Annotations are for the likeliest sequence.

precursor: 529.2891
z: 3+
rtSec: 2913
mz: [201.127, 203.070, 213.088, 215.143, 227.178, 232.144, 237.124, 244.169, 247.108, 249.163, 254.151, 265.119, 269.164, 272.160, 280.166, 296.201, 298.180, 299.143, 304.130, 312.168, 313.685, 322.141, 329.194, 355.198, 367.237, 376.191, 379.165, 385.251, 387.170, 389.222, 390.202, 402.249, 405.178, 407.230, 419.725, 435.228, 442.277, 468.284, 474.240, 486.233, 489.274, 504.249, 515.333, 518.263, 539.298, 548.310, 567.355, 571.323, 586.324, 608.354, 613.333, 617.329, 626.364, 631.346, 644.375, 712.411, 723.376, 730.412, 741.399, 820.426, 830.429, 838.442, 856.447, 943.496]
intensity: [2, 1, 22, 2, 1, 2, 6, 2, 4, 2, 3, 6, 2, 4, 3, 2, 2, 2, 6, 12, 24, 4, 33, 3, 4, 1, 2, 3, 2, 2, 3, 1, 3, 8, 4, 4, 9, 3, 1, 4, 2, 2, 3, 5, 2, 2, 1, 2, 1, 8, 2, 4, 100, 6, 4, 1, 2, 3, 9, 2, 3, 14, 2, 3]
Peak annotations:
- 232.144: y2
- 329.194: y3
- 442.277: y4
- 626.364: y6
- 313.685: y6^2
- 838.442: y8
- 419.725: y8^2
- 265.119: b2
- 322.141: b3
- 435.228: b4
- 548.310: b5
- 312.168: y3-17
- 608.354: y6-18
- 723.376: y7-18
- 820.426: y8-18
- 247.108: b2-18
- 304.130: b3-18
- 631.346: b6-18
- 730.412: b7-18
- 237.124: a2
- 407.230: a4
- 213.088: int(PD)
- 227.178: int(IL)
- 254.151: int(TGI-18)
- 272.160: int(TGI)
- 355.198: int(SIPG)
Likeliest peptide: YTGILTVPDPSIPGR, 90%
Chemical formula: C72H116N18O22
Calculated monoisotopic mass: 1584.8512 Da
Bond coverage: 9 of 14
Protein match: Apolipoprotein D-like (LOC113510478, A0A6J1W9L8)

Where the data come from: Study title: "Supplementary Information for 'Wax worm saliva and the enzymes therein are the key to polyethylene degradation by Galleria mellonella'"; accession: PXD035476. The material is from Galleria mellonella. The enzyme used for digestion was trypsin. Measured on Q Exactive HF.